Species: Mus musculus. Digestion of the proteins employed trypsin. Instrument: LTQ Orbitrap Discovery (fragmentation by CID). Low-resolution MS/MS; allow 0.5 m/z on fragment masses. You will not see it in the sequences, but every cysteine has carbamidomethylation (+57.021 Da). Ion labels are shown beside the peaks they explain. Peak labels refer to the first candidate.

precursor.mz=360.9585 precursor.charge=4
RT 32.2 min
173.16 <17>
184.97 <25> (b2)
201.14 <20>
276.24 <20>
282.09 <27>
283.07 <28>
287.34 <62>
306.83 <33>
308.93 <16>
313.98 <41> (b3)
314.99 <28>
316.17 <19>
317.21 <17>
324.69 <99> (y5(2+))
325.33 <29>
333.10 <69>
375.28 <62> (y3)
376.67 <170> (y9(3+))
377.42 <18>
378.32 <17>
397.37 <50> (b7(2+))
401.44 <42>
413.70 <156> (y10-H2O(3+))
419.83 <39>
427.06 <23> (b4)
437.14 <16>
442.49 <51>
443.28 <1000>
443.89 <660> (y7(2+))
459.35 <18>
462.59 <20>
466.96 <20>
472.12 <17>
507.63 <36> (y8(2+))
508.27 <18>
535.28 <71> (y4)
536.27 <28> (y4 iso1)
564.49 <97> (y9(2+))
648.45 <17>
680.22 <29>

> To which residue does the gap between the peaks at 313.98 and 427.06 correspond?
The difference is 113.08, which corresponds to leucine or isoleucine (L/I), residue mass 113.08.

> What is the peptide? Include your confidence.
LAELKTHICVTR (99%)

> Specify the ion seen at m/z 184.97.
Identity of m/z 184.97: b2 - the first 2 residues (LA), charge 1+.

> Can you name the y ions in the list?
y3, y4, y5, y7, y8 and y9.

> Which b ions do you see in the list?
b2, b3, b4 and b7.